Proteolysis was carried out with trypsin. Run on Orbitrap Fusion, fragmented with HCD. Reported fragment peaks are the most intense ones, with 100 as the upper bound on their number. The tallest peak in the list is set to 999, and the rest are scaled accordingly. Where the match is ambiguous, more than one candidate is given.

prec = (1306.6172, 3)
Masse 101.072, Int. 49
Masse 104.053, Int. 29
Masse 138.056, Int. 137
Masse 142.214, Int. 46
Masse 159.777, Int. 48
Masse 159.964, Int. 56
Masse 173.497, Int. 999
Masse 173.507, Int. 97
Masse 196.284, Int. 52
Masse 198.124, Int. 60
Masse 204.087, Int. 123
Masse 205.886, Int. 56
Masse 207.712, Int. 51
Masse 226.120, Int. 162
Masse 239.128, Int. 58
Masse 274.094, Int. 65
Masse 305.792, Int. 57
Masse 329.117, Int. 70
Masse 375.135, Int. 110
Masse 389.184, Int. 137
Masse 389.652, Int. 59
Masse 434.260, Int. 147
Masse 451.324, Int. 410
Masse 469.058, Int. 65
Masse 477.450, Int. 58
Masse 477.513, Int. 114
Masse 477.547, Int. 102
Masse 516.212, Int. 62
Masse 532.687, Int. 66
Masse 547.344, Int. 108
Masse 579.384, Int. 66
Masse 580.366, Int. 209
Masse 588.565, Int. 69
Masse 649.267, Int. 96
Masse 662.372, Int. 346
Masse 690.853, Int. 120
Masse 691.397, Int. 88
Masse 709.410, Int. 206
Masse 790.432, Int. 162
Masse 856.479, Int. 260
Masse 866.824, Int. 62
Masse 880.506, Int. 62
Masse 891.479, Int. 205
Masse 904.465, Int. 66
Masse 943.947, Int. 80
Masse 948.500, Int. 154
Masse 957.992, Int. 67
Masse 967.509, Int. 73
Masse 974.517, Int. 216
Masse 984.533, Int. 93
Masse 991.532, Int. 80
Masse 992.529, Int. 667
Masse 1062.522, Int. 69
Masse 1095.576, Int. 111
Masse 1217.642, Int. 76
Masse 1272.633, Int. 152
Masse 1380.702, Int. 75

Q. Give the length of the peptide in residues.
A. 26 residues in total.

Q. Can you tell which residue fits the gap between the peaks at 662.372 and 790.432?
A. The spacing comes out at 128.060. That corresponds to glutamine (Q), residue mass 128.059.

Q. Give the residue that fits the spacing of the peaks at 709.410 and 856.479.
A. A residue mass of 147.068, that of phenylalanine (F), matches the observed gap of 147.069.

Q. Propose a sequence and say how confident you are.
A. [TMTpro]-ELDQTTPQYMENMEQVFEQC[Carbamidomethyl]QQFEEK[TMTpro] (prob. 0.99)

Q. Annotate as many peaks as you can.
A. 101.07 = immonium Q, 104.05 = immonium M, 198.12 = internal-PQ-CO, 226.12 = internal-PQ, 375.14 = internal-MEN, 389.18 = internal-PQY, 434.26 = b1+, 451.32 = y1+, 547.34 = b2+, 580.37 = y2+, 649.27 = internal-PQYME, 662.37 = b3+, 691.40 = y3-H2O+, 709.41 = y3+, 790.43 = b4+, 856.48 = y4+, 891.48 = b5+, 943.95 = y12-NH3++, 967.51 = y5-NH3+, 974.52 = b6-H2O+, 984.53 = y5+, 992.53 = b6+, 1095.58 = y6-NH3+, 1217.64 = b8+, 1272.63 = y7+, 1380.70 = b9+

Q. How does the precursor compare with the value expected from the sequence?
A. That is an error of +5.3 ppm, since the calculated m/z is 1306.6103.

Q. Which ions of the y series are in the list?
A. y1, y2, y3, y4, y5 and y7.

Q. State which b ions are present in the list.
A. b1, b2, b3, b4, b5, b6, b8 and b9.